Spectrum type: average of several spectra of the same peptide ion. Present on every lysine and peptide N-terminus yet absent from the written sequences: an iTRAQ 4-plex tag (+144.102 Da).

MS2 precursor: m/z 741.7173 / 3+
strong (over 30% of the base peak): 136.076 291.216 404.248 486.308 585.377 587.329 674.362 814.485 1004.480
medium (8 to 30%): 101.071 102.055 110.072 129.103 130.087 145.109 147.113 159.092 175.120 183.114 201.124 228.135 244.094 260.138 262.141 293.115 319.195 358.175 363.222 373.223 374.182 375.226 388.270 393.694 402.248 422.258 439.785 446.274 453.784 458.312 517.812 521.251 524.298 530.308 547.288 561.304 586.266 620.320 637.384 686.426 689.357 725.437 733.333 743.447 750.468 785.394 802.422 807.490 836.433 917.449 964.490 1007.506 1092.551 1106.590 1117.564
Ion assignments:
mz,ion
101.071,Q immonium
102.055,E immonium
136.076,Y immonium
145.109,tag ion
175.120,y1
183.114,internal VT-H2O
201.124,internal VT
228.135,internal GGL
244.094,internal DQ
260.138,b1
293.115,internal YE
373.223,b2
402.248,y4
458.312,a3
486.308,b3
530.308,y6
585.377,b4
587.329,y7
674.362,y8
686.426,b5
725.437,b6-H2O
743.447,b6
785.394,y9-NH3
802.422,y9
814.485,b7
917.449,y10
1004.480,y11
1106.590,b9
1117.564,y12
Candidate: DLLVTGAYEISDQSGGAGGLR
Probability correct: 99%
Next best: none in contention
Mods: only the fixed ones
Formula: C92[13C]3H155N26[15N]O34
Calculated monoisotopic mass: 2222.1301 Da

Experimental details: Organism: Plasmodium falciparum. Spectra were acquired by HCD fragmentation.